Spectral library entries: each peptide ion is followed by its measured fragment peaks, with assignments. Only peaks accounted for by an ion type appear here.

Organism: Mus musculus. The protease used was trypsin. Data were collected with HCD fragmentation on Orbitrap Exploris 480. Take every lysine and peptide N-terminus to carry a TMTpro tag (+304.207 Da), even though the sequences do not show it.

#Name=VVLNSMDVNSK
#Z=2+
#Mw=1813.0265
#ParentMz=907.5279
Mass	Relative intensity	ion
305.216	364	cleaved tag
376.290	416	a(1)
404.285	1000	b(1)
448.153	39	int. NSMD
451.323	282	y(1)
475.360	88	a(2)
503.355	768	b(2)
538.356	341	y(2)
588.443	67	a(3)
616.440	471	b(3)
635.372	51	y(3)-NH3
652.399	465	y(3)
702.487	46	a(4)
730.483	284	b(4)
751.469	379	y(4)
789.521	55	a(5)
799.499	48	b(5)-H2O
817.515	196	b(5)
866.498	206	y(5)
899.015	99	precursor-NH3++
920.562	34	a(6)
948.558	60	b(6)
997.538	117	y(6)
1063.585	545	b(7)
1084.572	217	y(7)
1134.660	34	a(8)
1162.655	132	b(8)
1181.594	68	y(8)-NH3
1198.613	231	y(8)
1276.695	147	b(9)
1311.697	178	y(9)
1410.771	164	y(10)
$$$$
Match confidence: 0.99

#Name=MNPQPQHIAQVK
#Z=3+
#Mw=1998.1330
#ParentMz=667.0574
Mass	Relative intensity	ion
198.125	63	int. PQ-CO
223.157	163	int. HI-CO
226.120	389	int. PQ
251.152	125	int. HI
305.216	123	cleaved tag
363.180	154	int. PQH
408.262	45	a(1)
436.258	221	b(1)
451.323	487	y(1)
476.265	58	int. PQHI
500.321	63	y(6)++
522.306	61	a(2)
547.304	96	int. PQHIA
550.302	1000	b(2)
550.392	349	y(2)
569.297	230	b(7)++
612.877	47	y(8)++
625.841	56	b(8)++
647.356	64	b(3)
661.423	66	y(3)-NH3
675.362	40	int. PQHIAQ
678.452	209	y(3)
725.389	42	b(10)++
747.419	191	a(4)
749.489	801	y(4)
758.387	41	b(4)-NH3
775.415	908	b(4)
862.574	209	y(5)
972.532	57	a(6)
983.502	61	b(6)-NH3
999.634	83	y(6)
1000.528	359	b(6)
1224.748	72	y(8)
$$$$
Match confidence: 0.99

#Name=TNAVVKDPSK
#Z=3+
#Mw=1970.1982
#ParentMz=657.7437
Mass	Relative intensity	ion
305.216	180	cleaved tag
406.265	93	b(1)
451.323	203	y(1)
520.309	104	b(2)
538.357	69	y(2)
591.347	182	b(3)
591.875	53	y(5)++
635.410	1000	y(3)
647.409	64	int. VKD
668.913	312	b(7)++
690.416	259	b(4)
750.438	165	y(4)
789.487	148	b(5)
1336.819	85	b(7)
$$$$
Match confidence: 0.99

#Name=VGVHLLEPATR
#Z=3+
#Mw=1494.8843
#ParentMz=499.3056
Mass	Relative intensity	ion
141.103	34	int. PA-CO
158.094	54	y(1)-NH3
169.098	38	int. PA
175.120	200	y(1)
199.182	46	int. LL-CO
222.633	23	y(4)++
223.157	72	int. HL-CO
227.177	23	int. LL
243.136	21	int. LE
251.152	63	int. HL
252.136	17	int. PAT-H2O
259.142	69	y(2)-NH3
270.147	34	int. PAT
276.169	21	y(2)
294.158	17	int. GVH
305.216	68	cleaved tag
330.179	24	y(3)-NH3
347.206	27	y(3)
349.222	341	b(4)++
376.291	16	a(1)
404.285	84	b(1)
405.765	40	b(5)++
407.243	18	int. GVHL
427.233	168	y(4)-NH3
444.260	668	y(4)
461.307	504	b(2)
468.771	22	y(8)++
469.271	22	y(8)++ isotope
532.381	271	a(3)
555.292	45	y(5)-H2O
560.377	1000	b(3)
573.303	143	y(5)
669.441	41	a(4)
686.387	433	y(6)
697.437	65	b(4)
799.472	267	y(7)
936.530	52	y(8)
937.535	54	y(8) isotope
1092.624	29	y(10)
$$$$
Match confidence: 0.99